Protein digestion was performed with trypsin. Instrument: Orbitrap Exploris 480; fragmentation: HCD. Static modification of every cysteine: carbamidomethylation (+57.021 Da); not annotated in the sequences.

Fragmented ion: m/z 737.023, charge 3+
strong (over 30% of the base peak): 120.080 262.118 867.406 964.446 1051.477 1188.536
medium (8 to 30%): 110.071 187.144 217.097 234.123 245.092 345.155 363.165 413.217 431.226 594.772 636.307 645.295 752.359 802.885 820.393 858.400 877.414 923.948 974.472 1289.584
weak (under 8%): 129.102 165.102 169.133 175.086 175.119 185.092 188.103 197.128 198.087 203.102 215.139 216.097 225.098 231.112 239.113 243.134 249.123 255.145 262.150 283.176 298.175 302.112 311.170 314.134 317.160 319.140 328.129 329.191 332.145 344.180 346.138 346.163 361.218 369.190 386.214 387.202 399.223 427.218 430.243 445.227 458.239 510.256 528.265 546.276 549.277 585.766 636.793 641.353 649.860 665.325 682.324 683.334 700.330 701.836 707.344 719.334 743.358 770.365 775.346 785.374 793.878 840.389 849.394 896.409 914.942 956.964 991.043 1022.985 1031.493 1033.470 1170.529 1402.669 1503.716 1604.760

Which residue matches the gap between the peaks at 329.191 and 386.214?
It works out to 57.023, which fits glycine (G) (residue mass 57.021).

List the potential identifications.
#1 FNTIETTLTHSSGP[Oxidation]ASYGGPR, 90%

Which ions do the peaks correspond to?
110.07 = immonium H; 120.08 = immonium F; 165.10 = y3²⁺; 175.12 = y1; 185.09 = internal P[Oxidation]A; 187.14 = internal TI-CO; 188.10 = internal NT-CO; 197.13 = internal TI-H2O; 198.09 = internal NT-H2O; 203.10 = internal TT; 215.14 = internal TI; 216.10 = internal NT; 225.10 = internal HS; 234.12 = a2; 239.11 = internal TH; 243.13 = internal IE; 245.09 = b2-NH3; 255.15 = y2-NH3; 262.12 = b2; 314.13 = internal ETT-H2O; 329.19 = y3; 332.15 = internal ETT; 344.18 = internal TIE; 345.16 = b3-H2O; 346.14 = b3-NH3; 363.17 = b3; 369.19 = y4-NH3; 386.21 = y4; 445.23 = internal TIET; 458.24 = b4-H2O; 549.28 = y5; 585.77 = y12-H2O²⁺; 594.77 = y12²⁺; 636.31 = y6; 645.30 = y13²⁺; 701.84 = y14²⁺; 707.34 = y7; 752.36 = y15²⁺; 793.88 = y16-H2O²⁺; 802.89 = y16²⁺; 820.39 = y8; 858.40 = y17-H2O²⁺; 867.41 = y17²⁺; 877.41 = y9; 914.94 = y18-H2O²⁺; 923.95 = y18²⁺; 964.45 = y10; 974.47 = y19²⁺; 1022.99 = y20-NH3²⁺; 1031.49 = y20²⁺; 1033.47 = y11-H2O; 1051.48 = y11; 1170.53 = y12-H2O; 1188.54 = y12; 1289.58 = y13; 1402.67 = y14; 1503.72 = y15; 1604.76 = y16

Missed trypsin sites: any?
No, none.